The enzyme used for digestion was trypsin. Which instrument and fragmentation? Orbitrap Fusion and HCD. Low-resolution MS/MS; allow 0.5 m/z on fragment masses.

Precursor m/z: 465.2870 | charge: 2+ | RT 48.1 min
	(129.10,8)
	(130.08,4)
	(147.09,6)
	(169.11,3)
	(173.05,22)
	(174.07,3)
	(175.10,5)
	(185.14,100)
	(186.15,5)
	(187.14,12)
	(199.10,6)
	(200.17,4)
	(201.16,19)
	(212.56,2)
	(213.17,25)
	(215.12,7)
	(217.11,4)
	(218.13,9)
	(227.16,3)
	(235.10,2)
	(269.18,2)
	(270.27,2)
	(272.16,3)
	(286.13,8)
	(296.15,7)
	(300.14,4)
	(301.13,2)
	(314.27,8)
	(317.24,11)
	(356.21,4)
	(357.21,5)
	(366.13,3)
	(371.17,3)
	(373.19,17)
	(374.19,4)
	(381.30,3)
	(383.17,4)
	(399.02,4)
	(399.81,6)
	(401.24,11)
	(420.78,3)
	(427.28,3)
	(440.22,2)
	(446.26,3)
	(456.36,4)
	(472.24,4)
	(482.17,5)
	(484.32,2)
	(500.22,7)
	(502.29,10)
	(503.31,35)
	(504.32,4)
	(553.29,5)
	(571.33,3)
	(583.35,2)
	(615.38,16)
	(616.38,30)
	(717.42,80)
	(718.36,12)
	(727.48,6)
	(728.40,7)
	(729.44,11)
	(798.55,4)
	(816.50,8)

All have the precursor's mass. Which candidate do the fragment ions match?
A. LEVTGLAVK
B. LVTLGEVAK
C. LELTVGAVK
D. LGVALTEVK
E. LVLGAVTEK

Option B.

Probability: 99%
Matched peaks: a2 = 185.14, y7 = 717.42, y5 = 503.31, y6 = 616.38, b2 = 213.17, y2-NH3 = 201.16, y7 isotope = 718.36, y3 = 317.24, y2 = 218.13, a3 = 286.13, y8 = 816.50, b3 = 314.27, y1-H2O = 129.10, b3-H2O = 296.15, y1 = 147.09, y5 isotope = 504.32, y8-H2O = 798.55, y4 = 446.26, b4 = 427.28, b5 = 484.32